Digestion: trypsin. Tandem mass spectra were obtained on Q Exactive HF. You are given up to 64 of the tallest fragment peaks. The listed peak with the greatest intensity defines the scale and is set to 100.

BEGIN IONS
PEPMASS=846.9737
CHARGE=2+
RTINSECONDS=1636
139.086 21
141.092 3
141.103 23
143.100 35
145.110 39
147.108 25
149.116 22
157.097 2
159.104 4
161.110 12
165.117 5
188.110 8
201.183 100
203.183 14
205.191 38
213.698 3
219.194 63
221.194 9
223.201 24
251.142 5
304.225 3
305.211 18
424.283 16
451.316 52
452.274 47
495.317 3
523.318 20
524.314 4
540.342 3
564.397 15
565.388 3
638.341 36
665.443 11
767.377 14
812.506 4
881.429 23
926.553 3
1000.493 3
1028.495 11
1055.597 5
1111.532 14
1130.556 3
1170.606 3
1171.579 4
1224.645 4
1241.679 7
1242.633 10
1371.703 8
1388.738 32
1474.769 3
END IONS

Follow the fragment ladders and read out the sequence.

Precursor m/z 846.9737, charge 2+, neutral mass 1691.933 Da.

y-ion series, C-terminus onward, starting at 19.018 (water plus a proton):
y1 451.316: +432.298 = K(+304.21)
y2 564.397: +113.081 = L/I
y3 665.443: +101.046 = T
y4 812.506: +147.063 = F
y5 926.553: +114.047 = N
y6 1055.597: +129.044 = E
y7 1170.606: +115.009 = D
Gap between the last y ion and the whole peptide (MH+): 522.33 = unidentified residues

b series, N-terminal residue first, counted from a proton (1.007):
b1 452.274: +451.267 = F with the terminal +304.21
b2 523.318: +71.044 = A
b3 638.341: +115.023 = D
b4 767.377: +129.036 = E
b5 881.429: +114.052 = N
b6 1028.495: +147.066 = F
b8 1242.633: +214.138 = a gap that may be L/I + T (this step gives no order)
Taking water and the last b ion from MH+ leaves 432.30 = K(+304.21)

Calculated mass 1691.934 Da; matched peptide (+304.21)-FADENFTLK(+304.21). Caveat: nothing in these steps tells L from I.

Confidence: confident
What each peak is: y1 451.316 | b1 452.274 | b3 638.341 | b5 881.429 | b2 523.318 | intact tag 305.211 | a1 424.283 | y2 564.397 | b4 767.377 | b7-H2O 1111.532 | b6 1028.495 | y3 665.443 | b8 1242.633 | y8 1241.679 | y6 1055.597 | y4 812.506 | y8-NH3 1224.645 | a6 1000.493 | y7 1170.606 | y5 926.553 | a2 495.317